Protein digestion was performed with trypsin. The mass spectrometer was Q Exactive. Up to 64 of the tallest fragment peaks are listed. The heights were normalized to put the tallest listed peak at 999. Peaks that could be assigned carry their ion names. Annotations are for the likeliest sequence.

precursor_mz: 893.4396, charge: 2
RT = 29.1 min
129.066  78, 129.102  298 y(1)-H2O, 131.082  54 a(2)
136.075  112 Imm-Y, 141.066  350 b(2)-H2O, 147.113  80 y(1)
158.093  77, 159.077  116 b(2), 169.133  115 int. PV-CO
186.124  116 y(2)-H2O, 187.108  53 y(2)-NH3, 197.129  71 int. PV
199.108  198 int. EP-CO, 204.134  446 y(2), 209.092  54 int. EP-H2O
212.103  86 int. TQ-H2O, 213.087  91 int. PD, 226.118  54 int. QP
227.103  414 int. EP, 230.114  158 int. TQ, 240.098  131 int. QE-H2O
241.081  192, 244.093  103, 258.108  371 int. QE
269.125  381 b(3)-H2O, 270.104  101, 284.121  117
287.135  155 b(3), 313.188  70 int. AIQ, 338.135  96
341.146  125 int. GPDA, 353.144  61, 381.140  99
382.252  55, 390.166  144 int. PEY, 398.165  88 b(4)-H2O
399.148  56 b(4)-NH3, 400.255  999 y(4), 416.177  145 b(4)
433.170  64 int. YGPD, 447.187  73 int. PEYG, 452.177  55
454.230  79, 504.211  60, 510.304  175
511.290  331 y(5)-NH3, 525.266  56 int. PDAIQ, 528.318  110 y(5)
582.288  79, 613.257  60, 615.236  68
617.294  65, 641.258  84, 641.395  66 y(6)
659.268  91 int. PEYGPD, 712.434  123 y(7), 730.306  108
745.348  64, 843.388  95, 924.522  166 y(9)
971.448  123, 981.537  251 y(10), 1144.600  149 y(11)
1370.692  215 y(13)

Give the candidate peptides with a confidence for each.
1) GTQEPEYGPDAIQPVGK 0.99

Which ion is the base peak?
You are looking at y(4) at m/z 400.255, which corresponds to the last 4 residues (PVGK), charge 1+.

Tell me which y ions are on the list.
y1, y2, y4, y5, y6, y7, y9, y10, y11 and y13.

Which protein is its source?
Ceramide-binding protein SVF1 (AA0117_g6514, A0A177DLC0, Alternaria alternata), residues 14 to 30.

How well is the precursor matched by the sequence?
theoretical_mz=893.4363; error=+3.7 ppm.